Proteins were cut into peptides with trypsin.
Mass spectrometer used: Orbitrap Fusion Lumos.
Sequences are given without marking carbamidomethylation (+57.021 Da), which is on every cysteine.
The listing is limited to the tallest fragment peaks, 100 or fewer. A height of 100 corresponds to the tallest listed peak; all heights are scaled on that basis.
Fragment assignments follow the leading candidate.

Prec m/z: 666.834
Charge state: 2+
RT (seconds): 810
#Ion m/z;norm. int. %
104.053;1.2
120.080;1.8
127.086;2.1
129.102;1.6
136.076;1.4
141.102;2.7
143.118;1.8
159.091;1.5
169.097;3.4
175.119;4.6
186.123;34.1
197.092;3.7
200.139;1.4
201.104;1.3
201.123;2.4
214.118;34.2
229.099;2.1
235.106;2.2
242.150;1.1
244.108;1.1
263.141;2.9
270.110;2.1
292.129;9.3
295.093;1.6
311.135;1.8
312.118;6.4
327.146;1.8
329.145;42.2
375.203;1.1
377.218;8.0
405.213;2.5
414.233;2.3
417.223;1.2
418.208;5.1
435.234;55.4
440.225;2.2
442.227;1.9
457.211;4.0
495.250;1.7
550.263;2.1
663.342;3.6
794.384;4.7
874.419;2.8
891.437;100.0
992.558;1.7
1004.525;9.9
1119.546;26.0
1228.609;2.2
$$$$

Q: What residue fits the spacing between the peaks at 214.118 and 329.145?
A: A difference of 115.027 is observed; it matches aspartate (D), residue mass 115.027.

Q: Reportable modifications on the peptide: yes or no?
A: No modification to report.

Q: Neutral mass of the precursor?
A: It is 1331.653 Da, since (m/z − 1.00728) × 2 gives that value.

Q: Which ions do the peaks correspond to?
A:
175.119 y1 +R
435.234 y3 +PY
550.263 y4 +D
663.342 y5 +L
794.384 y6 +M
891.437 y7 +P
1004.525 y8 +I
1119.546 y9 +D
214.118 b2 +NV
329.145 b3 +D
442.227 b4 +I
417.223 y3-H2O
418.208 y3-NH3
874.419 y7-NH3
197.092 b2-NH3
311.135 b3-H2O
312.118 b3-NH3
186.123 a2
414.233 a4
201.104 internal PM-CO
229.099 internal PM
457.211 internal DIPM
104.053 M immonium
136.076 Y immonium

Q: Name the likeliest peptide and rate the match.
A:
1) NVDIPMLDPYR, probability 0.99

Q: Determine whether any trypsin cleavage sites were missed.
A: No.

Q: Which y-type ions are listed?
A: y1, y3, y4, y5, y6, y7, y8 and y9.

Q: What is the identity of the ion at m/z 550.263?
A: The annotation at m/z 550.263 is y4, which stands for the last 4 residues (DPYR), charge 1+.

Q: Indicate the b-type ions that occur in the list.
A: b2, b3 and b4.